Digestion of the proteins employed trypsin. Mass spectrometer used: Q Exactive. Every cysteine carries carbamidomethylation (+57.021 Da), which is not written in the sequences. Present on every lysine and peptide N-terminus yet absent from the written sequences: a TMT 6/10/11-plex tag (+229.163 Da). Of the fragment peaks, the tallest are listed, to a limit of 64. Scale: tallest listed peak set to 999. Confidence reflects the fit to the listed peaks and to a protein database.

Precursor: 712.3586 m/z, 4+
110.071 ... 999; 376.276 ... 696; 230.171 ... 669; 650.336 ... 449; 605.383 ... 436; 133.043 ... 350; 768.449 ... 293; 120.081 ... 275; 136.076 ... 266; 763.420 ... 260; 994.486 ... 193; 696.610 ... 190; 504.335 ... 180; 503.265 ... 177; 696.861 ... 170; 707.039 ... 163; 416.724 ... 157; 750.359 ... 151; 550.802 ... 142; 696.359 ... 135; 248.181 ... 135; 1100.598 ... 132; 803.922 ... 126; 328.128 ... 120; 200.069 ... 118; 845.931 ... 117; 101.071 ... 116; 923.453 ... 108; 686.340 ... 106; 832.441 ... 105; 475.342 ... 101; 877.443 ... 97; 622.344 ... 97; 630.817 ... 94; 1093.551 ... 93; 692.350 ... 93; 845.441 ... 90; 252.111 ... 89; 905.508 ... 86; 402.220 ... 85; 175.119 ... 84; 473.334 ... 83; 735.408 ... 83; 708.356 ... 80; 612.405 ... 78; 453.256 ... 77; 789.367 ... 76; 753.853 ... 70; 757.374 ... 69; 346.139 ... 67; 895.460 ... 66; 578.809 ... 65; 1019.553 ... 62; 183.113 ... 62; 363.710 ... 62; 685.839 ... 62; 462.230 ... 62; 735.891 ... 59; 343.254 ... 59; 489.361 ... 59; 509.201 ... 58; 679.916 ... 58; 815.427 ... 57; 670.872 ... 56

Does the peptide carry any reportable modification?
Yes. To be listed: oxidation on M9.

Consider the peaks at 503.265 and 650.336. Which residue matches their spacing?
The gap is 147.071, which matches phenylalanine (F), residue mass 147.068.

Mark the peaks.
101.071 is Imm-Q; 110.071 is Imm-H; 120.081 is Imm-F; 133.043 is Imm-C(cam); 136.076 is Imm-Y; 230.171 is intact tag; 252.111 is int HN; 376.276 is y1; 402.220 is b2; 453.256 is y5++; 503.265 is b3; 504.335 is y2; 578.809 is y7++; 605.383 is y3; 622.344 is a4; 650.336 is b4; 670.872 is y9++; 696.359 is precursor-CH4SO++++; 696.610 is precursor-CH4SO++++ iso1; 696.861 is precursor-CH4SO++++ iso2; 753.853 is b11++; 763.420 is b5; 768.449 is y4; 789.367 is b12++; 803.922 is y11++; 845.441 is y12-CH4SO++; 877.443 is y12++; 895.460 is a6; 905.508 is y5; 923.453 is b6; 994.486 is b7; 1019.553 is y6; 1093.551 is b8

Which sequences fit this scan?
GDTFICAVM[Oxidation]HEALHNHYTQK (confidence 0.99)

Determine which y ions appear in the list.
y1, y2, y3, y4, y5, y6, y7, y9, y11 and y12.

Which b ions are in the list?
b2, b3, b4, b5, b6, b7, b8, b11 and b12.

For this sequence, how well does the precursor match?
We calculate m/z 712.3584, so the error is +0.3 ppm.

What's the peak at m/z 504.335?
At m/z 504.335: y2, corresponding to the last 2 residues (QK), charge 1+.